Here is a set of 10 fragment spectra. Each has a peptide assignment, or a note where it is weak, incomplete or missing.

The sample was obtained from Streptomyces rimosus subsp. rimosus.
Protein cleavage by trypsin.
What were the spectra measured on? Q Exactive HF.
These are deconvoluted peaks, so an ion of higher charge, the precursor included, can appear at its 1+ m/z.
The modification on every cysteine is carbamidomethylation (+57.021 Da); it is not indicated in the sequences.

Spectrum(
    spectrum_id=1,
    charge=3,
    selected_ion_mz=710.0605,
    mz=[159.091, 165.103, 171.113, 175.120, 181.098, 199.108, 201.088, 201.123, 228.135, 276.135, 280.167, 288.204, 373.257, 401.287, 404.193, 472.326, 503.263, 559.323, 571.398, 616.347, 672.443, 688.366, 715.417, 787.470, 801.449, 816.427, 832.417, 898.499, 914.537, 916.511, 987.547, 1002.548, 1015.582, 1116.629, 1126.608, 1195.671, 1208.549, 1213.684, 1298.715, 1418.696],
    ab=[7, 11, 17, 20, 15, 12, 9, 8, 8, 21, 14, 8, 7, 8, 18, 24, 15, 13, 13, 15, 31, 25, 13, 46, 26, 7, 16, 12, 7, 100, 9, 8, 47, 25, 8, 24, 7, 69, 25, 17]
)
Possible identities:
* FQQVLVAEPTVEDTVAILR [0.99]
Elemental formula: C96H158N24O30 | Intensity explained: 74% | Backbone bonds with an ion: 16 of 18 | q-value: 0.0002
Annotated peaks: y1 = 175.120, y2 = 288.204, y3 = 401.287, y4 = 472.326, y5 = 571.398, y6 = 672.443, y7 = 787.470, y8 = 916.511, y9 = 1015.582, y10 = 1116.629, y11 = 1213.684, b2 = 276.135, b3 = 404.193, b4 = 503.263, b5 = 616.347, b6 = 715.417, y8-18 = 898.499, y11-18 = 1195.671, internal-VA = 171.113, internal-PT-18 = 181.098, internal-PT = 199.108, internal-AE = 201.088, internal-TV = 201.123, internal-QV = 228.135

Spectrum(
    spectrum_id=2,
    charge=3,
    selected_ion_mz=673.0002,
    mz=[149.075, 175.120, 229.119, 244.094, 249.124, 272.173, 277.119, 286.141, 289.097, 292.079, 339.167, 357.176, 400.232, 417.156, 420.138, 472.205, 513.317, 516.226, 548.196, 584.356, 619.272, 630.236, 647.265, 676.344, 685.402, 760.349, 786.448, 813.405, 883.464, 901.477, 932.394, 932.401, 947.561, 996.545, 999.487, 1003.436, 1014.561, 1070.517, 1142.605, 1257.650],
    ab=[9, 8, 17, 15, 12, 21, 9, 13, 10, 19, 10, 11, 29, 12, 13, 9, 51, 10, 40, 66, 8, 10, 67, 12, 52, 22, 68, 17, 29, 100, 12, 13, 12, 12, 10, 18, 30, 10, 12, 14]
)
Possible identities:
* MCQQVIDGALDTTAIQRP [0.99]
Elemental formula: C83H141N25O29S2 | Intensity explained: 84% | Backbone bonds with an ion: 14 of 17 | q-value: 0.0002
Annotated peaks: y2 = 272.173, y3 = 400.232, y4 = 513.317, y5 = 584.356, y6 = 685.402, y7 = 786.448, y8 = 901.477, y9 = 1014.561, y12 = 1257.650, b2 = 292.079, b3 = 420.138, b4 = 548.196, b5 = 647.265, b6 = 760.349, b8 = 932.394, b9 = 1003.436, y8-18 = 883.464, y9-18 = 996.545, b5-17 = 630.236, a5 = 619.272, internal-ID = 229.119, internal-DGA = 244.094, internal-IDG = 286.141, internal-CQ = 289.097, internal-IDGA = 357.176, internal-CQQ = 417.156, internal-CQQV = 516.226

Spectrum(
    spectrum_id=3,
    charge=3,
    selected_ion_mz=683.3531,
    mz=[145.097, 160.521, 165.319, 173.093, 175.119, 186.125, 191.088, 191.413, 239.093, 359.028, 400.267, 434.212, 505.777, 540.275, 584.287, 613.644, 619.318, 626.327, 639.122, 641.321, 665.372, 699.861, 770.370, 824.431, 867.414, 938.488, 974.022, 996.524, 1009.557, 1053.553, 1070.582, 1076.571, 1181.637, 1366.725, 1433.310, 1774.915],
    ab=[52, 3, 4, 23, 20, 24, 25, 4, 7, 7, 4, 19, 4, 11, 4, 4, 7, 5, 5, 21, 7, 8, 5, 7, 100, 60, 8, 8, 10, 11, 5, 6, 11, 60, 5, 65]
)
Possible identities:
* TATGGGRPQVAGKPETPMHR [0.99]
Elemental formula: C85H142N30O27S | Intensity explained: 70% | Backbone bonds with an ion: 10 of 19 | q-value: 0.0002
Annotated peaks: y1 = 175.119, y4 = 540.275, y5 = 641.321, y6 = 770.370, y7 = 867.414, y7^2 = 434.212, y17 = 1774.915, y18^2 = 938.488, y19^2 = 974.022, b2 = 173.093, b11 = 996.524, b12 = 1053.553, b13 = 1181.637, b7-17 = 584.287, a2 = 145.097, internal-GK = 186.125

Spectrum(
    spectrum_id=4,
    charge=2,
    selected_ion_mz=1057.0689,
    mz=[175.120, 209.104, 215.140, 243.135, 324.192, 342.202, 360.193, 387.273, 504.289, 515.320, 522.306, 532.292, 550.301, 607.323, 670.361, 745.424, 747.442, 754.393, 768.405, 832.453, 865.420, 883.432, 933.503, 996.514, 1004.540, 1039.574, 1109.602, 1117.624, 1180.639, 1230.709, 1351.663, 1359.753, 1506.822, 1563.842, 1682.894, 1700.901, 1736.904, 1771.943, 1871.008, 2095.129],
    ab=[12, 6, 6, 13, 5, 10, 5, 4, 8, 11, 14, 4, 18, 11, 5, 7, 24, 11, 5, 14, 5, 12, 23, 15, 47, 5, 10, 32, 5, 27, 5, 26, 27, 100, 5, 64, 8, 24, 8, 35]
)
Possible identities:
* ELVAHGFELLATSGTAEVLR [0.99]
Elemental formula: C94H153N25O30 | Intensity explained: 84% | Backbone bonds with an ion: 14 of 19 | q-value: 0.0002
Annotated peaks: y1 = 175.120, y3 = 387.273, y7 = 745.424, y8 = 832.453, y9 = 933.503, y10 = 1004.540, y11 = 1117.624, y12 = 1230.709, y13 = 1359.753, y14 = 1506.822, y15 = 1563.842, y16 = 1700.901, y17 = 1771.943, y18 = 1871.008, b2 = 243.135, b3 = 342.202, b5 = 550.301, b6 = 607.323, b7 = 754.393, b8 = 883.432, b9 = 996.514, b10 = 1109.602, b11 = 1180.639, y16-18 = 1682.894, b3-18 = 324.192, b5-18 = 532.292, b8-18 = 865.420, a2 = 215.140, a5 = 522.306, internal-AH = 209.104

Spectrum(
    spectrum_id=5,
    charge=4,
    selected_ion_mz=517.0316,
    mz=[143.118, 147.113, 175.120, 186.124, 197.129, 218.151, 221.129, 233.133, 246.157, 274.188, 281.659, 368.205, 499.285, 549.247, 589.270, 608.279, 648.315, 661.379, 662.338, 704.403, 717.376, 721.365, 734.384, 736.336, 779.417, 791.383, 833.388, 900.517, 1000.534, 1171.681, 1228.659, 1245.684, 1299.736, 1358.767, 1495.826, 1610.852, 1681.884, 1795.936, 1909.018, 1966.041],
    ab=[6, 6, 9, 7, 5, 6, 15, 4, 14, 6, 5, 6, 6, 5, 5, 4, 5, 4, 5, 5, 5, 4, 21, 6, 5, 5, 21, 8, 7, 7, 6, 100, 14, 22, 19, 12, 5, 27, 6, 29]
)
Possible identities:
* VGINADHLPVNRPHAVEAR [0.99]
Elemental formula: C89H145N31O26 | Intensity explained: 59% | Backbone bonds with an ion: 11 of 18 | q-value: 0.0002
Annotated peaks: y1 = 175.120, y2 = 246.157, y7 = 779.417, y11 = 1245.684, y12 = 1358.767, y13 = 1495.826, y13^3 = 499.285, y14 = 1610.852, y15 = 1681.884, y16 = 1795.936, y17 = 1909.018, y18 = 1966.041, y11-17 = 1228.659, internal-PV = 197.129, internal-NRP = 368.205

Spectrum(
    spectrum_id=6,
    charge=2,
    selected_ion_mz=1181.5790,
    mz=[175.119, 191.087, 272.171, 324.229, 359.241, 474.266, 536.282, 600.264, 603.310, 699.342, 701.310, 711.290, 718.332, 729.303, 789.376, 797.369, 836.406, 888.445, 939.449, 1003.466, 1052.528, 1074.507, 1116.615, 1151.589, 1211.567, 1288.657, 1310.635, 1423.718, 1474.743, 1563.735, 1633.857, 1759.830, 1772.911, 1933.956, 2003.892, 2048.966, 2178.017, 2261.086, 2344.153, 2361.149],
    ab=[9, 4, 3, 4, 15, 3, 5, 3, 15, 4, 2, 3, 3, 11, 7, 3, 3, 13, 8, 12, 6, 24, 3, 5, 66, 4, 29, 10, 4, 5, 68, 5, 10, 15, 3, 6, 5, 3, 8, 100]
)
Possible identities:
* ALEDGGGEPLLVHADVADEDALR [0.99]
Elemental formula: C100H160N28O38 | Intensity explained: 69% | Backbone bonds with an ion: 17 of 22 | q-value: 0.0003
Annotated peaks: y1 = 175.119, y3 = 359.241, y4 = 474.266, y5 = 603.310, y6 = 718.332, y7 = 789.376, y8 = 888.445, y9 = 1003.466, y10 = 1074.507, y11 = 1211.567, y12 = 1310.635, y13 = 1423.718, y15 = 1633.857, y19 = 1933.956, y20 = 2048.966, y21 = 2178.017, b7 = 600.264, b8 = 729.303, b10 = 939.449, b11 = 1052.528, b12 = 1151.589, b13 = 1288.657, b18 = 1759.830, y6-17 = 701.310, b8-18 = 711.290, internal-PLL = 324.229

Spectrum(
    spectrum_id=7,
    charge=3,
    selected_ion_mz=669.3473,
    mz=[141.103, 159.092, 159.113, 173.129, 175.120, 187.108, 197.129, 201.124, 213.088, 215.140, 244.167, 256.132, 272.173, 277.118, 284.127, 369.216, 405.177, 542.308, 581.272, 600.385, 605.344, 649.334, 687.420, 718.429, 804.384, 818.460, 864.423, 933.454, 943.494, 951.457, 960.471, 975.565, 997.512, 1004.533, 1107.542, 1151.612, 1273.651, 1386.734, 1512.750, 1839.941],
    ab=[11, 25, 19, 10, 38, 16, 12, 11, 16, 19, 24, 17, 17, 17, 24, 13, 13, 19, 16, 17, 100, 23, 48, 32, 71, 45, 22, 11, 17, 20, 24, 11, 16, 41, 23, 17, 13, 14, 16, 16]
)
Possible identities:
* SVFEQPGTGGAGTVLPFSVR [0.90]
Elemental formula: C90H140N24O28 | Intensity explained: 26% | Backbone bonds with an ion: 5 of 19 | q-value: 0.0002
Annotated peaks: y1 = 175.120, y5 = 605.344, y6 = 718.429, y9 = 975.565, b2 = 187.108, a2 = 159.113, internal-PGT = 256.132, internal-FEQ = 405.177

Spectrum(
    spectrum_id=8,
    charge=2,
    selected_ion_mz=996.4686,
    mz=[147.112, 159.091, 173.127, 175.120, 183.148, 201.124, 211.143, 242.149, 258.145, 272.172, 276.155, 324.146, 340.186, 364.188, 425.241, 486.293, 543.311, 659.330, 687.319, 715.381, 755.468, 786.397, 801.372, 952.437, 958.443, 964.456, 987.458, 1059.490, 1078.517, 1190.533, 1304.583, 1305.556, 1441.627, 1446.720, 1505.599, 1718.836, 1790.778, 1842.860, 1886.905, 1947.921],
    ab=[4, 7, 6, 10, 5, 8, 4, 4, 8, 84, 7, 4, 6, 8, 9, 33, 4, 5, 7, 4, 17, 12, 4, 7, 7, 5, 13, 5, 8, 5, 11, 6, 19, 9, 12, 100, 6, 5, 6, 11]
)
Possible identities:
* TGDGPSYEELVETEGRPR [0.60]
Annotated peaks: y1 = 175.120, y2 = 272.172, y6 = 715.381, y15 = 1718.836, parent-18^2 = 987.458

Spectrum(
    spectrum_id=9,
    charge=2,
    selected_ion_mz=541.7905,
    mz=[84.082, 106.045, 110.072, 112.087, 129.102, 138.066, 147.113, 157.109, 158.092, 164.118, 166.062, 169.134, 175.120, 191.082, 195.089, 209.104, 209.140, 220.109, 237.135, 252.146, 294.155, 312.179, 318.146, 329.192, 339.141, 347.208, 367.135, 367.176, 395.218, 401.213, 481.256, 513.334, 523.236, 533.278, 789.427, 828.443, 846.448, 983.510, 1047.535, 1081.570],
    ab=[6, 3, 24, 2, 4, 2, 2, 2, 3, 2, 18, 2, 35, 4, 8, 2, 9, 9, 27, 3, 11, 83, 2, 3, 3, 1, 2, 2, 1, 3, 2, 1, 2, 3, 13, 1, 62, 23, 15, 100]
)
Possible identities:
* VHGPYKPER [0.99]
Elemental formula: C49H75N15O13 | Intensity explained: 47% | Backbone bonds with an ion: 5 of 8 | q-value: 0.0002
Annotated peaks: y1 = 175.120, y3 = 401.213, y6 = 789.427, y6^2 = 395.218, y7 = 846.448, y8 = 983.510, b2 = 237.135, b3 = 294.155, y1-18 = 157.109, y1-17 = 158.092, y7-18 = 828.443, a2 = 209.140, parent-17^2 = 533.278, internal-HG = 195.089, internal-GPY = 318.146, immonium K-17 = 84.082, immonium H = 110.072, immonium R-17 = 112.087

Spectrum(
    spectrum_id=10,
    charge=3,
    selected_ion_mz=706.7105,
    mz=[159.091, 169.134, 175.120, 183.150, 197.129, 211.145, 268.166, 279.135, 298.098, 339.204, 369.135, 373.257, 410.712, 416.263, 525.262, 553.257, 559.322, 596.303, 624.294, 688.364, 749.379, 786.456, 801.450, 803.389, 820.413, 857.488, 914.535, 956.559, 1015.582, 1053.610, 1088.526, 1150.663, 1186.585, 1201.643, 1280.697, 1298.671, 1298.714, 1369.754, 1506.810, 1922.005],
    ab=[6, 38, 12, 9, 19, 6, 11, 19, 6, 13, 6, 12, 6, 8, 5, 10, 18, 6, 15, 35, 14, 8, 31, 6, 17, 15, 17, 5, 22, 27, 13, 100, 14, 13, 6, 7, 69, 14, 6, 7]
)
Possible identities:
* PVAAICHAPWTLIEADVVR [0.90]
Elemental formula: C96H152N26O26S | Intensity explained: 59% | Backbone bonds with an ion: 13 of 18
Annotated peaks: y1 = 175.120, y3 = 373.257, y5 = 559.322, y6 = 688.364, y7 = 801.450, y8 = 914.535, y9 = 1015.582, y11 = 1298.714, y12 = 1369.754, y13 = 1506.810, y17 = 1922.005, b2 = 197.129, b3 = 268.166, b4 = 339.204, b7 = 749.379, b8 = 820.413, b8^2 = 410.712, y11-18 = 1280.697, b11-18 = 1186.585, a2 = 169.134, internal-CH = 298.098, internal-CHA = 369.135, immonium W = 159.091